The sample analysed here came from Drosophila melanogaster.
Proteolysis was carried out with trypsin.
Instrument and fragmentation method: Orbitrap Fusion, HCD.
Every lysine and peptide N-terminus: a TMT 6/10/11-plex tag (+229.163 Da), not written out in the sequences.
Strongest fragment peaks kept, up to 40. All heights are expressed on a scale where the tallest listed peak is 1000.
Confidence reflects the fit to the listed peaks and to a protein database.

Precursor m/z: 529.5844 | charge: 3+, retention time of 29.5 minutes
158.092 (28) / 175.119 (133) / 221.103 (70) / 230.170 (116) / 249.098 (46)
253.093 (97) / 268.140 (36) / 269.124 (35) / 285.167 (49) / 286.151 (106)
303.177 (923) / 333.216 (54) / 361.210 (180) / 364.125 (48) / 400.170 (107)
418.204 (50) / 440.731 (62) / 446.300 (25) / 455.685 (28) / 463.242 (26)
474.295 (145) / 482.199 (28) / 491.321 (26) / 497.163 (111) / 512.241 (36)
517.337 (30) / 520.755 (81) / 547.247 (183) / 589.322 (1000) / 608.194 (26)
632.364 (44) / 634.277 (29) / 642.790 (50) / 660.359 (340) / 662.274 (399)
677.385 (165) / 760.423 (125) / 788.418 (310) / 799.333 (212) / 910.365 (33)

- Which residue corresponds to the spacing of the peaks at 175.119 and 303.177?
  The interval measures 128.058 and matches glutamine (Q), residue mass 128.059.

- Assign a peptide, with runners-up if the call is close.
  MLDAQHDEDQR, 99%

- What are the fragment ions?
  b(3)	589.322
y(2)	303.177
y(5)	662.274
b(4)	660.359
b(5)	788.418
y(6)	799.333
y(4)	547.247
b(1)	361.210
b(2)	474.295
y(1)	175.119
a(5)	760.423
tag ion	230.170
internal HDED	497.163
y(6)(2+)	400.170
y(2)-NH3	286.151
internal HD	253.093
b(7)(2+)	520.755
a(1)	333.216
y(3)	418.204
b(9)(2+)	642.790
y(2)-H2O	285.167
a(4)	632.364
b(7)-NH3(2+)	512.241
y(7)-NH3	910.365
b(9)-NH3(2+)	634.277
y(7)-NH3(2+)	455.685
y(1)-NH3	158.092
b(6)(2+)	463.242
a(2)	446.300

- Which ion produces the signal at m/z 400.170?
  m/z: 400.170 | Ion: y(6)(2+) | Description: the last 6 residues (HDEDQR), charge 2+

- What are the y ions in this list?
  y1, y2, y3, y4, y5 and y6.

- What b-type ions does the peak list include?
  b1, b2, b3, b4, b5, b6, b7 and b9.

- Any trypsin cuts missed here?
  Zero.